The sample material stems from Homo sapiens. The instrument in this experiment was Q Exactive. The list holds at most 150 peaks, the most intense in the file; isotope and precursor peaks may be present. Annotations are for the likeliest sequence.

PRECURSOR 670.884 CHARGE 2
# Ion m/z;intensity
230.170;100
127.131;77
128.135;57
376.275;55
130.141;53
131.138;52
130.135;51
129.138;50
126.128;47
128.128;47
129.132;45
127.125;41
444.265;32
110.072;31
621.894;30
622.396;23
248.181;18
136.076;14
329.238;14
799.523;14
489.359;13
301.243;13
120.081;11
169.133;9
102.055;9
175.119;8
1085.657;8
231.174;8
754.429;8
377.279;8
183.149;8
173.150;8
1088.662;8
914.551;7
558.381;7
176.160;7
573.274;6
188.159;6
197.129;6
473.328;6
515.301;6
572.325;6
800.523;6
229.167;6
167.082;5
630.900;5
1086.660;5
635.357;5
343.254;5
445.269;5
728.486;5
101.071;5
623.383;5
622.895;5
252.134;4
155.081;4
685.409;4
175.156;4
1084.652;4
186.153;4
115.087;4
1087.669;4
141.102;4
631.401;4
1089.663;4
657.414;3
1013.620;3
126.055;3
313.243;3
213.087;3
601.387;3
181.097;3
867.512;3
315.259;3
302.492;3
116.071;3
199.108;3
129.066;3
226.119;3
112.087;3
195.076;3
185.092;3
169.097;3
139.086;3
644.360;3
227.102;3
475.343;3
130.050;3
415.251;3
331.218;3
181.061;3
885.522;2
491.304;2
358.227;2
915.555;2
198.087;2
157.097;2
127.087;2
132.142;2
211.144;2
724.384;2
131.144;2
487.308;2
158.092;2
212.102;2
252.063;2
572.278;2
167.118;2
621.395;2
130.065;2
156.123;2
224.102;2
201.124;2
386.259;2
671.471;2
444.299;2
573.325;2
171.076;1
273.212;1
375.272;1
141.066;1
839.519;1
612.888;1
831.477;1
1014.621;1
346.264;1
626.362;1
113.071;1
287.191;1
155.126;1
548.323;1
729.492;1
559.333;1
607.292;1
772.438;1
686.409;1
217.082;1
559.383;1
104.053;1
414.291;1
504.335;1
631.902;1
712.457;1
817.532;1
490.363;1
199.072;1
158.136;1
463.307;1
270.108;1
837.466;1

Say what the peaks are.
- 376.275: y1 +K(+229.16)
- 489.359: y2 +L
- 329.238: b1 +(+229.16)-V
- 444.265: b2 +D
- 515.301: b3 +A
- 572.325: b4 +G
- 685.409: b5 +L
- 558.381: y3-H3PO4
- 728.486: y5-H3PO4
- 799.523: y6-H3PO4
- 914.551: y7-H3PO4
- 754.429: b6-H3PO4
- 867.512: b7-H3PO4
- 301.243: a1
- 487.308: a3
- 657.414: a5
- 621.894: p-H3PO4²⁺
- 230.170: intact tag
- 126.128: reporter
- 127.125: reporter
- 127.131: reporter
- 128.128: reporter
- 128.135: reporter
- 129.132: reporter
- 129.138: reporter
- 130.135: reporter
- 130.141: reporter
- 131.138: reporter
- 131.144: reporter
- 132.142: reporter isotope
- 231.174: intact tag isotope
- 377.279: y1 isotope
- 445.269: b2 isotope
- 490.363: y2 isotope
- 559.383: y3-H3PO4 isotope
- 573.325: b4 isotope
- 622.396: p-H3PO4²⁺ isotope
- 622.895: p-H3PO4²⁺ 2nd isotope
- 686.409: b5 isotope
- 729.492: y5-H3PO4 isotope
- 800.523: y6-H3PO4 isotope
- 915.555: y7-H3PO4 isotope

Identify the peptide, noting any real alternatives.
(+229.16)-VDAGLS(+79.97)LK(+229.16)
Confidence in the match: very high

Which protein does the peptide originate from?
Ankyrin repeat domain-containing protein SOWAHB (SOWAHB, A6NEL2), residues 543 to 550.

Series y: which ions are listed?
y1 and y2.

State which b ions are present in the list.
b1, b2, b3, b4 and b5.